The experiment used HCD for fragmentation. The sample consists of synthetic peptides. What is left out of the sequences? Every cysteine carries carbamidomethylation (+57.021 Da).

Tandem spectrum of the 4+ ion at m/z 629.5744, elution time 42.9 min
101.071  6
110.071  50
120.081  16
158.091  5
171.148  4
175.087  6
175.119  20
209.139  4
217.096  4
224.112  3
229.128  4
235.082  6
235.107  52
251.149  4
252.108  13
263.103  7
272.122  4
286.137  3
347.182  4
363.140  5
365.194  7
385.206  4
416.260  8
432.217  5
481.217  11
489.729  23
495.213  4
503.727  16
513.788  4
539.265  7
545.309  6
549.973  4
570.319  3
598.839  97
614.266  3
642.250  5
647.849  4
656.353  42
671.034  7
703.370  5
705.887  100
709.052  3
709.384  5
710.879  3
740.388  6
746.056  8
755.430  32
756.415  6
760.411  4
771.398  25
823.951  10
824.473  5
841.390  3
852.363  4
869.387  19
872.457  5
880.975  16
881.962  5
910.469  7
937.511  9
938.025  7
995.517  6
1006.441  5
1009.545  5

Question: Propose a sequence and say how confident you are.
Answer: DFQNHLNHVVDGLVRPEEVAAR
Confidence in the match: high, 99%

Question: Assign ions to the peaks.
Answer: 175.119 is y1, 416.260 is y4, 545.309 is y5, 771.398 is y7, 513.788 is y9(2+), 598.839 is y11(2+), 656.353 is y12(2+), 705.887 is y13(2+), 755.430 is y14(2+), 823.951 is y15(2+), 880.975 is y16(2+), 937.511 is y17(2+), 671.034 is y18(3+), 709.052 is y19(3+), 263.103 is b2, 869.387 is b7, 1006.441 is b8, 503.727 is b8(2+), 158.091 is y1-17, 229.128 is y2-17, 910.469 is y8-17, 1009.545 is y9-17, 872.457 is y16-17(2+), 852.363 is b7-17, 495.213 is b8-17(2+), 235.107 is a2, 841.390 is a7, 224.112 is int. NH-28, 251.149 is int. HL, 252.108 is int. NH, 272.122 is int. VDG, 286.137 is int. DGL, 365.194 is int. NHL, 385.206 is int. VDGL, 101.071 is imm Q, 110.071 is imm H, 120.081 is imm F, 709.384 is y19(3+) iso1

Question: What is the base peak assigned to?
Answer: You are looking at y13(2+) at m/z 705.887, which corresponds to the last 13 residues (VDGLVRPEEVAAR), charge 2+.

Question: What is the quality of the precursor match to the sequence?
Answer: The calculated m/z equals 629.5755; accordingly, the error equals -1.7 ppm.

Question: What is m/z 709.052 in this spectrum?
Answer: It is y19(3+) at m/z 709.052: the last 19 residues (NHLNHVVDGLVRPEEVAAR), charge 3+.